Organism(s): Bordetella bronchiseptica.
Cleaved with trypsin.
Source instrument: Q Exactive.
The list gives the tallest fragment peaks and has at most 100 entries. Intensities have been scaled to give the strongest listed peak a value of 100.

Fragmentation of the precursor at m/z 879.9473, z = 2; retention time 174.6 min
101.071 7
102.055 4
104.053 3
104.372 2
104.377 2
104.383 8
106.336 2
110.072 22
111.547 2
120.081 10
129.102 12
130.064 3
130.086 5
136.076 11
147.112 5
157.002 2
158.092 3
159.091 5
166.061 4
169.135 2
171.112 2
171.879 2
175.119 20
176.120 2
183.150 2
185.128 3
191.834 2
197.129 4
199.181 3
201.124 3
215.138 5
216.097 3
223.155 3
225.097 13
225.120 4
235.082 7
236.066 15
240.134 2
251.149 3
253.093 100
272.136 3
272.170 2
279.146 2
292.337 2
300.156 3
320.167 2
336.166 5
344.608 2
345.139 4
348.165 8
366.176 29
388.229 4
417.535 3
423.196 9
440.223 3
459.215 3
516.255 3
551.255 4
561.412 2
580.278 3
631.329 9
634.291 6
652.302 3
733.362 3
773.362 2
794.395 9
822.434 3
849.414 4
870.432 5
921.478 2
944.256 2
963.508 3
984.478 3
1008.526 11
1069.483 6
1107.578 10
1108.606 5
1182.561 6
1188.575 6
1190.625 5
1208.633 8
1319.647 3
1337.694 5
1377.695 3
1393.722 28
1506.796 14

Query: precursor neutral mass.
1757.880 Da, from (m/z − 1.00728) × 2.

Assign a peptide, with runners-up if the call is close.
DHLGQTVTLYGWVNR, probability 99%

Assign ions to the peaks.
b2 (253.093), b3 (366.176), y12 (1393.722), immonium H (110.072), y1 (175.119), y13 (1506.796), a2 (225.097), immonium Y (136.076), y8 (1008.526), y9 (1107.578), y5 (631.329), y6 (794.395), b4 (423.196), b3-H2O (348.165), y10 (1208.633), b2-H2O (235.082), immonium Q (101.071), b6-H2O (634.291), int(TL) (215.138), y10-H2O (1190.625), immonium W (159.091), y3 (388.229), b5 (551.255), int(TL-H2O) (197.129), y14++ (822.434), int(HL) (251.149), int(HL-CO) (223.155), b6 (652.302), b7-H2O (733.362), int(TV) (201.124), y1-NH3 (158.092), y2-NH3 (272.136), int(LG) (171.112)

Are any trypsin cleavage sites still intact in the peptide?
None.